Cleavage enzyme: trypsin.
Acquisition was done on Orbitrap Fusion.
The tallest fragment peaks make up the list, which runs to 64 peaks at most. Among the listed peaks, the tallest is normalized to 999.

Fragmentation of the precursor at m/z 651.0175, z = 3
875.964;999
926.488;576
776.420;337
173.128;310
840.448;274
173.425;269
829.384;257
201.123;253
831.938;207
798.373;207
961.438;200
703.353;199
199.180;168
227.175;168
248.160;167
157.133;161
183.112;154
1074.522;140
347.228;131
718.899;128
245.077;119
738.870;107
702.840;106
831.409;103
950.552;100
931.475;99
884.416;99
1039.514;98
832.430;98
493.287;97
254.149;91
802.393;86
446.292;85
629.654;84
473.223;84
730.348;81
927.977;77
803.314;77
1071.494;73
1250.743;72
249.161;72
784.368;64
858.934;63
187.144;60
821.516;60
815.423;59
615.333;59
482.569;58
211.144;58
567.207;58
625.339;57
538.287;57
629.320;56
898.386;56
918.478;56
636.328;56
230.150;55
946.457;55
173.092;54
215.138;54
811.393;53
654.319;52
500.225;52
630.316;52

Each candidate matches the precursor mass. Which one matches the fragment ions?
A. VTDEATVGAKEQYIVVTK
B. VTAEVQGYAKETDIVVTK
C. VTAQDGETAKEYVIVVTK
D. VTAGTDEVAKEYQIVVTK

Best fit: C
Matches among the b and y ions: 6 for A, 7 for B, 12 for C and 7 for D.

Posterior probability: 0.99
Interpreted peaks: [(173.092, "internal-TA"), (173.128, "a2"), (183.112, "b2-H2O"), (201.123, "b2"), (215.138, "y4-NH3++"), (230.150, "y2-H2O"), (248.160, "y2"), (254.149, "b3-H2O"), (347.228, "y3"), (446.292, "y4"), (718.899, "y13++"), (776.420, "y14++"), (821.516, "y7"), (831.938, "y15-NH3++"), (840.448, "y15++"), (875.964, "y16++"), (926.488, "y17++"), (950.552, "y8"), (1250.743, "y11")]